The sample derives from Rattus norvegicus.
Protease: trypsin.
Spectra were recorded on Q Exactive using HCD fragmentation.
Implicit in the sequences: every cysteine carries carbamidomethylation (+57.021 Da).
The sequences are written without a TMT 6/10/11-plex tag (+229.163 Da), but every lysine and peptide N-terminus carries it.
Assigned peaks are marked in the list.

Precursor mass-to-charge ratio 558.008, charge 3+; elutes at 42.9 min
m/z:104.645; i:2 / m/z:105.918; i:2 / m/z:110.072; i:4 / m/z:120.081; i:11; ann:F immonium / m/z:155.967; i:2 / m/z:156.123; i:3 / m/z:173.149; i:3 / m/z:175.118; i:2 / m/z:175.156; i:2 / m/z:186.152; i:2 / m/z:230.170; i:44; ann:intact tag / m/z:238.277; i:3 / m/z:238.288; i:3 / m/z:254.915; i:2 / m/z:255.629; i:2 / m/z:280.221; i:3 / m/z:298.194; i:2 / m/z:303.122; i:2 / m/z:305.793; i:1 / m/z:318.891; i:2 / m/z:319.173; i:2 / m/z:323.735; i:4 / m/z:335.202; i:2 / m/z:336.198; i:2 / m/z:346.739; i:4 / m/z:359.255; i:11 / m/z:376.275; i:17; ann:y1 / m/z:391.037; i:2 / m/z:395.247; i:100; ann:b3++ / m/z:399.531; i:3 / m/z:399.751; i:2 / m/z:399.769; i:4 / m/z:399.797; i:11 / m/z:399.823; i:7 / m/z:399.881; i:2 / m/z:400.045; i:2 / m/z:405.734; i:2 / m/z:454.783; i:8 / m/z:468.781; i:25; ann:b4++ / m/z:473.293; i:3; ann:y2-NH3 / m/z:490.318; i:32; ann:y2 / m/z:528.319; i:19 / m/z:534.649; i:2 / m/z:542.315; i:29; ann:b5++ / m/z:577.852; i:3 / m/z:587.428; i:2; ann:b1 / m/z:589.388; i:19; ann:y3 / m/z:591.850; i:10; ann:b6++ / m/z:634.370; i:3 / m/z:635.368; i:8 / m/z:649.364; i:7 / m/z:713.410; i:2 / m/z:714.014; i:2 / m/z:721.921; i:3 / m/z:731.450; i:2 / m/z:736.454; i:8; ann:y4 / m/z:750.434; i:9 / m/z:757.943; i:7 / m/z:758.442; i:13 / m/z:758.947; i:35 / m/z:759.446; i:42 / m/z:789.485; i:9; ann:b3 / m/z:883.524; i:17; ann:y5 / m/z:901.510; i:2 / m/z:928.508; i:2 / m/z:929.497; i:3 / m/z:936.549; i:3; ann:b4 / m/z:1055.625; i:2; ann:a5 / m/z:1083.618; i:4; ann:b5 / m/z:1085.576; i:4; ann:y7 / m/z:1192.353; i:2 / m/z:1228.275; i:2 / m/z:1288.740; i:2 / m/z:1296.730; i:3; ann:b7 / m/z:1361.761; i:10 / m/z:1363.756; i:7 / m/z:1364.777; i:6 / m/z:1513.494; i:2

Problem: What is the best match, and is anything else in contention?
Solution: {"KSDFFVNK": "high"}

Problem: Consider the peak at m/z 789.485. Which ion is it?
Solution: The identity of the m/z 789.485 peak is b3: the first 3 residues (KSD), charge 1+.

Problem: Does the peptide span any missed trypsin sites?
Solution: 1 altogether: after K1.

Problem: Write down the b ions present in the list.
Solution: b1, b3, b4, b5, b6 and b7.